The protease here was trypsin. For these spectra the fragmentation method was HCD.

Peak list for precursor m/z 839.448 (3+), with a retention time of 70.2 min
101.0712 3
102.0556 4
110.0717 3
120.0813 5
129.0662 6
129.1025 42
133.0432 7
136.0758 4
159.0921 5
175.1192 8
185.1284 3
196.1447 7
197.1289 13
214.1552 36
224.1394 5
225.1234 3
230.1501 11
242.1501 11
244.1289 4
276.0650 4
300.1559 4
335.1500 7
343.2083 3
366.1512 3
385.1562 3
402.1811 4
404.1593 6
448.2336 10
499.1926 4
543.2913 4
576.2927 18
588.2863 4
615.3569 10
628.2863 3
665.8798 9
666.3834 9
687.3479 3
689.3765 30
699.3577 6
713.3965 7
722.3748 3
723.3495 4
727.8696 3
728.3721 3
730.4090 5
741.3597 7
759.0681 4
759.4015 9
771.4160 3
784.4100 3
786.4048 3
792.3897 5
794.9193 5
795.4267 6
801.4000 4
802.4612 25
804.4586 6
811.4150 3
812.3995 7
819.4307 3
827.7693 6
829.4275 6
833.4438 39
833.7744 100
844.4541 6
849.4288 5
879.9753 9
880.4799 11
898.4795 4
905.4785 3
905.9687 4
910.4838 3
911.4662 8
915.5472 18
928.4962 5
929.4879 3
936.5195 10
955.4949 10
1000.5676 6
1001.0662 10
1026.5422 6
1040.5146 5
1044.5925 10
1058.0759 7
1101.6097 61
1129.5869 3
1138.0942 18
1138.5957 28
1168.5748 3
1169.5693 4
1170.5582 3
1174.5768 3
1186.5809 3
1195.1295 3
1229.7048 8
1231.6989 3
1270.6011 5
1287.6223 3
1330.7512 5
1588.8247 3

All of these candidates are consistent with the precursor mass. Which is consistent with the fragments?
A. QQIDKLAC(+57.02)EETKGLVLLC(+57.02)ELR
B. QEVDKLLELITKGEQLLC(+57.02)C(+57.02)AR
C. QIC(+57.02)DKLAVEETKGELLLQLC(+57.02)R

Option C.

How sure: very high, 99%
Assigned peaks: {"y1": 175.1192, "y2": 335.1500, "y3": 448.2336, "y4": 576.2927, "y5": 689.3765, "y6": 802.4612, "y7": 915.5472, "y8": 1044.5925, "y9": 1101.6097, "y10": 1229.7048, "y10++": 615.3569, "y11": 1330.7512, "y11++": 665.8798, "y12++": 730.4090, "y13": 1588.8247, "y13++": 794.9193, "y14++": 844.4541, "y15++": 879.9753, "y16++": 936.5195, "y17++": 1000.5676, "y18++": 1058.0759, "y19++": 1138.0942, "y19+++": 759.0681, "b2": 242.1501, "b3": 402.1811, "b7": 829.4275, "b8": 928.4962, "b10": 1186.5809, "b11": 1287.6223, "b14++": 801.4000, "y13-NH3++": 786.4048, "y19-NH3++": 1129.5869, "b2-H2O": 224.1394, "b2-NH3": 225.1234, "b3-NH3": 385.1562, "b4-H2O": 499.1926, "b6-NH3": 741.3597, "b7-H2O": 811.4150, "b7-NH3": 812.3995, "b8-H2O": 910.4838, "b8-NH3": 911.4662, "b9-NH3": 1040.5146, "b10-H2O": 1168.5748, "b11-NH3": 1270.6011, "b12-H2O++": 699.3577, "b13-H2O++": 727.8696, "b14-H2O++": 792.3897, "b15-NH3++": 849.4288, "b16-H2O++": 905.4785, "b16-NH3++": 905.9687, "b18-NH3++": 1026.5422, "a1": 101.0712, "a2": 214.1552, "p-H2O+++": 833.4438, "p-NH3+++": 833.7744, "internal LA": 185.1284, "internal TK": 230.1501, "internal DK": 244.1289, "internal C(+57.02)D": 276.0650, "internal AVE": 300.1559, "internal C(+57.02)DK": 404.1593, "imm. E": 102.0556, "imm. C(cam)": 133.0432, "y11++ iso1": 666.3834, "b13-H2O++ iso1": 728.3721, "y19+++ iso1": 759.4015, "y13++ iso1": 795.4267, "y15++ iso1": 880.4799, "y17++ iso1": 1001.0662, "y19++ iso1": 1138.5957, "b10-H2O iso1": 1169.5693}